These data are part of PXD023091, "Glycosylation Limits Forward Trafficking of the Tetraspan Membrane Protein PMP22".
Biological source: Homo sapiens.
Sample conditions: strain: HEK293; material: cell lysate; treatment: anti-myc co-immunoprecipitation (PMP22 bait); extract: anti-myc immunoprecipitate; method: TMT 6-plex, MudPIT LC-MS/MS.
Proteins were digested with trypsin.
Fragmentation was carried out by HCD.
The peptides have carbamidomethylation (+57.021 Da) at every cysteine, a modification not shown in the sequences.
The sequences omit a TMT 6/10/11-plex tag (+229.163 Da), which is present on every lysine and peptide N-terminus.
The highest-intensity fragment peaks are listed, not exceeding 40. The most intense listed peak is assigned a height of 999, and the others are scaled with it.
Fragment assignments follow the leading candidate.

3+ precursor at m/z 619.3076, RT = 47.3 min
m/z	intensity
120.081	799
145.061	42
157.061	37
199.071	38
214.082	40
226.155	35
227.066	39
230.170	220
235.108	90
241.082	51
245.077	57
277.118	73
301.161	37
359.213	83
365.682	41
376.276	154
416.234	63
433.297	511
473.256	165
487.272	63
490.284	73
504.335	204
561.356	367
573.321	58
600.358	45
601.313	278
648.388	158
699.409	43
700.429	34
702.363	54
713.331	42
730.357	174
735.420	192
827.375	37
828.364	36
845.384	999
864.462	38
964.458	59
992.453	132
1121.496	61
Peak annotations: [(376.276, "y1 +K"), (433.297, "y2 +G"), (504.335, "y3 +A"), (561.356, "y4 +G"), (648.388, "y5 +S"), (735.420, "y6 +S"), (864.462, "y7 +E"), (359.213, "b1 +E"), (416.234, "b2 +G"), (473.256, "b3 +G"), (601.313, "b4 +Q"), (730.357, "b5 +E"), (845.384, "b6 +D"), (992.453, "b7 +F"), (1121.496, "b8 +E"), (713.331, "b5-NH3"), (827.375, "b6-H2O"), (828.364, "b6-NH3"), (573.321, "a4"), (702.363, "a5"), (964.458, "a7"), (145.061, "SG internal"), (227.066, "ED-H2O internal"), (245.077, "ED internal"), (277.118, "FE internal"), (120.081, "imm F"), (230.170, "whole tag")]
Ranked matches: {"EGGQEDFESSGAGK": "very high"}
Molecular formula: C72[13C]8H124N18[15N]2O30 | Cleavages seen: 13 of 13 | Protein match: Keratin, type I cytoskeletal 9 (KRT9, P35527) | Residues: 459-472 | Neutral mass: 1854.901 Da | Specificity: one end was not made by the enzyme | Order taken from the database: none